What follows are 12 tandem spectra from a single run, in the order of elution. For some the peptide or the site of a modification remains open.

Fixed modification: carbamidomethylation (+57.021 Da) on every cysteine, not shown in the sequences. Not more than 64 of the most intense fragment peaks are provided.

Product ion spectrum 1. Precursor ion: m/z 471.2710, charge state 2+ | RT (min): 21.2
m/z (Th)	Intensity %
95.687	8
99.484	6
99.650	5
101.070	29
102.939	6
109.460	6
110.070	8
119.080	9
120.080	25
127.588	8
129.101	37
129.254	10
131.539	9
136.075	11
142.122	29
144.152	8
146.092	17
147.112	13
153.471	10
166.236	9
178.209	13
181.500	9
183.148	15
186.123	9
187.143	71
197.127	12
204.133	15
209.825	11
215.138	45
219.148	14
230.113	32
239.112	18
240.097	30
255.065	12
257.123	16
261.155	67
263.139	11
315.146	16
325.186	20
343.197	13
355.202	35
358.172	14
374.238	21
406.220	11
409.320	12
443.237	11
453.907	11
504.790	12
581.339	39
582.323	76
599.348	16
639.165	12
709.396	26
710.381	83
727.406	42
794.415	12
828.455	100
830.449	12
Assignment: ITQQPLGGK
Confidence in the match: high, 99%
Runners-up: none close
Bonds covered: 7 of 8 | Observed mass: 940.527 Da
Fragment annotation:
  101.07 immonium Q
  129.10 y1-H2O
  147.11 y1
  186.12 y2-H2O
  187.14 a2
  197.13 b2-H2O
  204.13 y2
  215.14 b2
  230.11 internal-TQ
  257.12 internal-QQ
  261.16 y3
  325.19 b3-H2O
  343.20 b3
  358.17 internal-TQQ
  374.24 y4
  406.22 y8-NH3 2+
  582.32 y6-NH3
  599.35 y6
  710.38 y7-NH3
  727.41 y7
  828.46 y8

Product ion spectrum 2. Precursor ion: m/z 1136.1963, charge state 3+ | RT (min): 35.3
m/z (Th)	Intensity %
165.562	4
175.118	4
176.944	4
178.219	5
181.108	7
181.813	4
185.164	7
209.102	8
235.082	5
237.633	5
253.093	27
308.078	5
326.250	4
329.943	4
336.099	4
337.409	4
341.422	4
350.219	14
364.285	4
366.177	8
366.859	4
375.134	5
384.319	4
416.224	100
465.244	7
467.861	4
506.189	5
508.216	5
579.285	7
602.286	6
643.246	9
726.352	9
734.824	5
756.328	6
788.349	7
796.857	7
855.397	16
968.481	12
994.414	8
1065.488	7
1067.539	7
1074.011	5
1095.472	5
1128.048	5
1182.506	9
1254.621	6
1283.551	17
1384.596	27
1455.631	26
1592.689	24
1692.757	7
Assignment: VIHDNFEIVEGLM[Oxidation]TTVHATTSTQM[Dioxidation]TADGPSR
Confidence in the match: fairly high, 85%
Runners-up: none close
Bonds covered: 17 of 30 | Observed mass: 3405.567 Da
Fragment annotation:
  175.12 y1
  181.11 internal-HA-CO
  185.16 a2
  209.10 internal-HA
  253.09 internal-HD
  350.22 b3
  366.18 internal-IHD
  416.22 y4
  465.24 b4
  506.19 internal-DNFE
  579.29 b5
  602.29 y6
  726.35 b6
  796.86 y15 2+
  855.40 b7
  968.48 b8
  994.41 y9
  1067.54 b9
  1095.47 y10
  1182.51 y11
  1283.55 y12
  1384.60 y13
  1455.63 y14
  1592.69 y15

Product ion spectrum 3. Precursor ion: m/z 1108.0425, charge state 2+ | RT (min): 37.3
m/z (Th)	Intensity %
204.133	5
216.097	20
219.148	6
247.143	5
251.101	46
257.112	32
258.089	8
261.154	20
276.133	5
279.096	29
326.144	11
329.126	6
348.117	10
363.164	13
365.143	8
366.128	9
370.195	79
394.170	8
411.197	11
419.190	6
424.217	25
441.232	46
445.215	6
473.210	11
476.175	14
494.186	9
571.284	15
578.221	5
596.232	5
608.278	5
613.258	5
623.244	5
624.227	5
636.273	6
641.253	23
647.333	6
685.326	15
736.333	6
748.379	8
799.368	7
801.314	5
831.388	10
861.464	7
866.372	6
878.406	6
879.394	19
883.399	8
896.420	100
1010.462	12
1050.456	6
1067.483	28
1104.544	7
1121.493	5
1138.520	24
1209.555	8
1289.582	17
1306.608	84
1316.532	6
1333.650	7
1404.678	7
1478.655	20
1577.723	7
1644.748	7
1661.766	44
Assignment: [Acetyl]-VDIAIPCATQNELTGEDAKK
Confidence in the match: fairly high, 85%
Runners-up: none close
Bonds covered: 10 of 19 | Observed mass: 2214.070 Da
Fragment annotation:
  257.11 b2
  329.13 internal-PCA
  370.20 b3
  441.23 b4
  647.33 y6
  748.38 y7
  831.39 y15 2+
  861.46 y8
  1104.54 y10
  1333.65 y12
  1404.68 y13
  1644.75 y15-NH3
  1661.77 y15

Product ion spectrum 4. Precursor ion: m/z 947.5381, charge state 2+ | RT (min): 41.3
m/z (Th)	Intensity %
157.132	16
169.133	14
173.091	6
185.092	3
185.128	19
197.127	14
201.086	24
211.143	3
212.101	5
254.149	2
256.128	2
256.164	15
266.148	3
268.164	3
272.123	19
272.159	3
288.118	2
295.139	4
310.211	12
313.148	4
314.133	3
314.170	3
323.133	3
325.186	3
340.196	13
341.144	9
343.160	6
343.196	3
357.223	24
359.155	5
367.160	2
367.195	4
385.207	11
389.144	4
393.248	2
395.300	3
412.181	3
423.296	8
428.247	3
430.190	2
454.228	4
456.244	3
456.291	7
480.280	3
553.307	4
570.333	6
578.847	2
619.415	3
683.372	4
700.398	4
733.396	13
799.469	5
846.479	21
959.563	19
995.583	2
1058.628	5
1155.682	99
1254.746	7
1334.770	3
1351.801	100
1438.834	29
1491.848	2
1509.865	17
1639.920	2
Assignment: AIAEASPVPVILYNVPGR[Dimethyl]
Confidence in the match: fairly high, 85%
Runners-up: none close
Bonds covered: 14 of 17 | Observed mass: 1893.062 Da
Fragment annotation:
  157.13 a2
  169.13 internal-PV-CO
  173.09 internal-AE-CO
  185.09 internal-SP
  185.13 b2
  197.13 internal-PV
  201.09 internal-AE
  254.15 internal-VPG
  256.13 internal-ASP
  256.16 b3
  272.12 internal-AEA
  288.12 internal-EAS
  310.21 internal-PVI
  314.17 internal-IAE
  340.20 y3-NH3
  357.22 y3
  359.16 internal-AEAS
  367.20 b4-H2O
  385.21 b4
  393.25 internal-PVPV
  423.30 internal-PVIL
  428.25 a5
  456.24 b5
  456.29 y4
  553.31 y5-NH3
  570.33 y5
  619.42 internal-PVPVIL
  700.40 internal-PVILYN
  733.40 y6
  846.48 y7
  959.56 y8
  1058.63 y9
  1155.68 y10
  1254.75 y11
  1334.77 y12-NH3
  1351.80 y12
  1438.83 y13
  1491.85 y14-H2O
  1509.87 y14

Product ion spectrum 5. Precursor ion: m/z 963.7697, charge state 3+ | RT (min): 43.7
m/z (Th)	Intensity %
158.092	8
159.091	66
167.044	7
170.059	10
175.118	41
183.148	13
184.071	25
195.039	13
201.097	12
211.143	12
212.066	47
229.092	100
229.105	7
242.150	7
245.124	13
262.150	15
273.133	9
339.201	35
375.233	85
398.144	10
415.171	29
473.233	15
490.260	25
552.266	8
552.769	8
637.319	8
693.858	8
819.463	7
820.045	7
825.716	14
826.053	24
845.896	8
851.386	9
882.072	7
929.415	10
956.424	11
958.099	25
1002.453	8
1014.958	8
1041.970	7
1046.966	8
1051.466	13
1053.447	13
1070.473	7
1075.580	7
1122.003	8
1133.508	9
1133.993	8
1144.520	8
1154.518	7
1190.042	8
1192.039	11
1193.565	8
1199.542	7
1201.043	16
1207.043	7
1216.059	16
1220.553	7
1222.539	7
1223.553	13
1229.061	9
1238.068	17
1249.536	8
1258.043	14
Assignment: no reliable match
Observed mass: 2888.287 Da

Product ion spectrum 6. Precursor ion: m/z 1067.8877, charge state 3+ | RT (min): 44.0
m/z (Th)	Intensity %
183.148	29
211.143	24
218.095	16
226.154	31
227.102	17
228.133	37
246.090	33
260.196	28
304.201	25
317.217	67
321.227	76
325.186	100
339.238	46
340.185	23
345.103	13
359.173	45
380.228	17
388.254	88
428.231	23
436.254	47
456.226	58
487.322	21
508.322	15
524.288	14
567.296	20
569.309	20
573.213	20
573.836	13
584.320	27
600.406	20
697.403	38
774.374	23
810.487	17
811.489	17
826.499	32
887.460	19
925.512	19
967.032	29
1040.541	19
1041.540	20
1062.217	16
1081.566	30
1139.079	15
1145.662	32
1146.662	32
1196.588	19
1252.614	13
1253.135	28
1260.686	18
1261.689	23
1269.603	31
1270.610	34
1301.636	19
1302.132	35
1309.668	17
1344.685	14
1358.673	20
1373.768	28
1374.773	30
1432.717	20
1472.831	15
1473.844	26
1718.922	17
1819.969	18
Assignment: KPLNMILDDGGDLTN[Deamidated]MVIDRYPELVAGIK
Confidence in the match: fairly high, 90%
Runners-up: none close
Bonds covered: 20 of 28 | Observed mass: 3200.641 Da
Fragment annotation:
  183.15 internal-PL-CO
  211.14 internal-PL
  218.10 internal-NM-CO
  226.15 b2
  227.10 internal-PE
  228.13 internal-LN
  246.09 internal-NM
  260.20 y2
  317.22 y3
  321.23 b3-H2O
  325.19 internal-PLN
  339.24 b3
  340.19 internal-PEL
  345.10 internal-DDGG
  359.17 internal-LNM
  388.25 y4
  436.25 b4-NH3
  456.23 internal-PLNM
  487.32 y5
  567.30 b5-NH3
  569.31 internal-PLNMI
  584.32 b5
  600.41 y6
  697.40 b6
  810.49 b7
  811.49 b7 iso1
  826.50 y8
  925.51 b8
  967.03 y17 2+
  1040.54 b9
  1041.54 b9 iso1
  1062.22 prec-NH3 3+
  1081.57 y20 2+
  1139.08 y21 2+
  1145.66 y10
  1146.66 y10 iso1
  1196.59 y22 2+
  1253.14 y23 2+
  1260.69 y11
  1261.69 y11 iso1
  1269.60 b12
  1270.61 b12 iso1
  1301.64 b23 2+
  1302.13 b23 2+ iso1
  1309.67 y24 2+
  1373.77 y12
  1374.77 y12 iso1
  1472.83 y13
  1473.84 y13 iso1
  1718.92 y15
  1819.97 y16

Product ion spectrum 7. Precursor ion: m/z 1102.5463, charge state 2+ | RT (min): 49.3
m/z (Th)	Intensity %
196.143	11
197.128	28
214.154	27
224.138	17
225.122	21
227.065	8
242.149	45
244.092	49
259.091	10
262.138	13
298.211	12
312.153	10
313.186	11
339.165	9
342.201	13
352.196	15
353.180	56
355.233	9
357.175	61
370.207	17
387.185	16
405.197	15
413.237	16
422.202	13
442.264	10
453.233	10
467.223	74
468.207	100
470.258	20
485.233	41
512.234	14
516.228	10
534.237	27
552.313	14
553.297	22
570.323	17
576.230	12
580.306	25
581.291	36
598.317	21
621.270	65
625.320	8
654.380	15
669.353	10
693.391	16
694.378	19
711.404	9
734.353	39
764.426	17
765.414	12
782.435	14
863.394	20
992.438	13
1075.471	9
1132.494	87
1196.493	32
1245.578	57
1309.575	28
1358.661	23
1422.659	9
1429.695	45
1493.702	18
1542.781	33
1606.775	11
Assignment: QLQDIIAILGM[Oxidation]EELSEE[Methyl]DK
Confidence in the match: fairly high, 90%
Runners-up: none close
Bonds covered: 15 of 18 | Observed mass: 2203.078 Da
Fragment annotation:
  214.15 a2
  224.14 b2-H2O
  225.12 b2-NH3
  242.15 b2
  244.09 internal-QD
  259.09 internal-EE
  262.14 y2
  298.21 internal-IIA
  342.20 internal-DII
  352.20 b3-H2O
  353.18 b3-NH3
  355.23 internal-AILG
  357.18 internal-LQD
  370.21 b3
  387.19 y3-H2O
  405.20 y3
  413.24 internal-DIIA
  467.22 b4-H2O
  468.21 b4-NH3
  470.26 internal-LQDI
  485.23 b4
  516.23 y4-H2O
  534.24 y4
  570.32 a5
  580.31 b5-H2O
  581.29 b5-NH3
  598.32 b5
  621.27 y5
  693.39 b6-H2O
  694.38 b6-NH3
  711.40 b6
  734.35 y6
  764.43 b7-H2O
  765.41 b7-NH3
  782.44 b7
  863.39 y7
  992.44 y8
  1075.47 y9-CH4SO
  1132.49 y10-CH4SO
  1196.49 y10
  1245.58 y11-CH4SO
  1309.58 y11
  1358.66 y12-CH4SO
  1422.66 y12
  1429.70 y13-CH4SO
  1493.70 y13
  1542.78 y14-CH4SO
  1606.78 y14

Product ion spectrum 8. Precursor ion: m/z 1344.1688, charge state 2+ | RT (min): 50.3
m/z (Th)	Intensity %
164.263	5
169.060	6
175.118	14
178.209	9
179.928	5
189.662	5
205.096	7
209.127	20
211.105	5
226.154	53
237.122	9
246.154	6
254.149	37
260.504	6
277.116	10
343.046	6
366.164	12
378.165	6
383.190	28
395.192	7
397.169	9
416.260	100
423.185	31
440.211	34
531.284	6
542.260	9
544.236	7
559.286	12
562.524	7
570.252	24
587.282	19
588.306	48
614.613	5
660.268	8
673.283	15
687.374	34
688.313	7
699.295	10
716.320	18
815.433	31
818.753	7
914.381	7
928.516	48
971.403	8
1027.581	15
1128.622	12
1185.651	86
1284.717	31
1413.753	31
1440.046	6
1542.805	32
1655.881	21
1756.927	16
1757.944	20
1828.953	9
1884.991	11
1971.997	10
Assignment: [Delta:H(2)C(2)]-QVEGFESGATLEEVGTVLQVGDGIAR
Confidence in the match: medium, 70%
Runners-up: none close
Observed mass: 2686.323 Da
Fragment annotation:
  175.12 y1
  205.10 internal-GF
  226.15 a2
  237.12 b2-NH3
  246.15 y2
  254.15 b2
  277.12 internal-FE
  366.16 b3-NH3
  383.19 b3
  416.26 y4
  423.19 b4-NH3
  440.21 b4
  531.28 y5
  559.29 a5
  570.25 b5-NH3
  587.28 b5
  588.31 y6
  687.37 y7
  699.30 b6-NH3
  716.32 b6
  815.43 y8
  914.38 b9-NH3
  928.52 y9
  1027.58 y10
  1128.62 y11
  1185.65 y12
  1284.72 y13
  1413.75 y14
  1542.81 y15
  1655.88 y16
  1756.93 y17
  1757.94 y17 iso1
  1884.99 y19

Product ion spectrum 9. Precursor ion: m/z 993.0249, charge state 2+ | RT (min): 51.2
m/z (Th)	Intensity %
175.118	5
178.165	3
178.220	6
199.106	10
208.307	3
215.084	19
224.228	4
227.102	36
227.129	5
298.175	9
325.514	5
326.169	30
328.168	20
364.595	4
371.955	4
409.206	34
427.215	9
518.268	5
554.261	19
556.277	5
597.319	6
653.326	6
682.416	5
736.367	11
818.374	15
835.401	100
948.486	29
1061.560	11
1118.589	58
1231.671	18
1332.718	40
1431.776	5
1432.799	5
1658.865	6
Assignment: [Delta:H(2)C(2)]-MGLPEVTLGLIPGYGGTQR
Confidence in the match: fairly high, 85%
Runners-up: none close
Bonds covered: 11 of 18 | Observed mass: 1984.035 Da
Fragment annotation:
  175.12 y1
  199.11 internal-PE-CO
  215.08 b2
  227.10 internal-PE
  326.17 internal-PEV
  328.17 b3
  427.22 internal-PEVT
  518.27 y5
  554.26 b5
  597.32 internal-PEVTLG
  653.33 b6
  736.37 b7-H2O
  818.37 y8-NH3
  835.40 y8
  948.49 y9
  1061.56 y10
  1118.59 y11
  1231.67 y12
  1332.72 y13
  1431.78 y14

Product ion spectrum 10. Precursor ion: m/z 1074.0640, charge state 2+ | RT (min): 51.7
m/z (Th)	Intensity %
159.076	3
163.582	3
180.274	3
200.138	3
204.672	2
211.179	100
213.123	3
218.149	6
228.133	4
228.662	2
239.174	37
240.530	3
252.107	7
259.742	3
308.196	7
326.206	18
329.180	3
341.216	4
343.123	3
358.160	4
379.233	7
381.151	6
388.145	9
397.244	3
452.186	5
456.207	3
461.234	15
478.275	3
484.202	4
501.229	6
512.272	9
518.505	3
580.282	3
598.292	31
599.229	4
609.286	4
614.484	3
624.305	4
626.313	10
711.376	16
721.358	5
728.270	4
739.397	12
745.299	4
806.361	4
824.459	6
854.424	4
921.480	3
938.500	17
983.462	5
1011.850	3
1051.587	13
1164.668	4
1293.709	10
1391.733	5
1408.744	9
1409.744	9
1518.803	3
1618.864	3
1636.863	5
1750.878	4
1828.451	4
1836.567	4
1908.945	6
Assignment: [Delta:H(2)C(2)]-LVSADNLDELINLLHNEAK
Confidence in the match: fairly high, 90%
Runners-up: none close
Bonds covered: 15 of 18 | Observed mass: 2146.113 Da
Fragment annotation:
  159.08 internal-SA
  200.14 y2-H2O
  211.18 a2
  218.15 y2
  228.13 internal-NL
  239.17 b2
  252.11 internal-HN
  308.20 b3-H2O
  326.21 b3
  329.18 y3-H2O
  341.22 internal-LIN
  358.16 internal-LDE
  379.23 b4-H2O
  381.15 internal-HNE
  388.15 internal-SADN
  397.24 b4
  452.19 internal-HNEA
  461.23 y4
  478.28 internal-NLLH
  512.27 b5
  580.28 y5-H2O
  598.29 y5
  609.29 b6-NH3
  626.31 b6
  711.38 y6
  739.40 b7
  824.46 y7
  854.42 b8
  921.48 y8-NH3
  938.50 y8
  983.46 b9
  1051.59 y9
  1164.67 y10
  1293.71 y11
  1408.74 y12
  1409.74 y12 iso1
  1750.88 y15
  1908.95 y17

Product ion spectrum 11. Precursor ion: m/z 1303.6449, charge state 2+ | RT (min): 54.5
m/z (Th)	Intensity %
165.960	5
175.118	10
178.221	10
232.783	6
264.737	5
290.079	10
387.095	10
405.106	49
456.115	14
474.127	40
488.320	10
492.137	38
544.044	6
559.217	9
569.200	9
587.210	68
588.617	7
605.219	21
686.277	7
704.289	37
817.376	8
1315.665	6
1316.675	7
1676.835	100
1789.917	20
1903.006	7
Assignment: [Formyl]-M[Oxidation]NDSIVIIPTYNEIENVESIIR
Confidence in the match: low, 40%
Runners-up: none close
Observed mass: 2605.275 Da
Fragment annotation:
  175.12 y1
  290.08 b2
  387.10 b3-H2O
  405.11 b3
  474.13 b4-H2O
  488.32 y4
  492.14 b4
  587.21 b5-H2O
  605.22 b5
  686.28 b6-H2O
  704.29 b6
  817.38 b7
  1676.84 y14
  1789.92 y15
  1903.01 y16

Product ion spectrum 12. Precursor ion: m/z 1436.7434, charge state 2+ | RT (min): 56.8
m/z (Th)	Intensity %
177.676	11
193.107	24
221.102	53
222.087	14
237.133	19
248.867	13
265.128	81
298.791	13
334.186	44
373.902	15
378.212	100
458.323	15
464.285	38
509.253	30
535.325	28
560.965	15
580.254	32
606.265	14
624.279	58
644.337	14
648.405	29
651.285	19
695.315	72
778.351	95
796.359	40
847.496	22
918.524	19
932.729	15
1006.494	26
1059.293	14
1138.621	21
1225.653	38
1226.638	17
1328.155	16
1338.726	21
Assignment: [Delta:H(2)C(2)]-THLMDATPLTLGQEISGYAAQLAFGLK
Confidence in the match: fairly high, 90%
Runners-up: none close
Bonds covered: 14 of 26 | Observed mass: 2871.472 Da
Fragment annotation:
  237.13 a2
  265.13 b2
  378.21 b3
  464.29 y4
  509.25 b4
  535.33 y5
  606.27 b5-H2O
  624.28 b5
  648.41 y6
  695.32 b6
  778.35 b7-H2O
  796.36 b7
  847.50 y8
  1006.49 b9
  1138.62 y11
  1225.65 y12
  1338.73 y13

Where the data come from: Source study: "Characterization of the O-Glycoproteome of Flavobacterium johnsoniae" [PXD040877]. In terms of species, the sample is from Flavobacterium johnsoniae UW101. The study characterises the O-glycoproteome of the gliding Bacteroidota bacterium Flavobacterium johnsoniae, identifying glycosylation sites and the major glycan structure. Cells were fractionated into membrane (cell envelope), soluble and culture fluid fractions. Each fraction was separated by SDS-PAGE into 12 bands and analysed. Conditions of this sample: strain: UW101; material: soluble fraction; extract: SDS-PAGE gel bands, trypsin digest. Proteolytic enzyme: trypsin. Analysis was carried out on Orbitrap Fusion Lumos.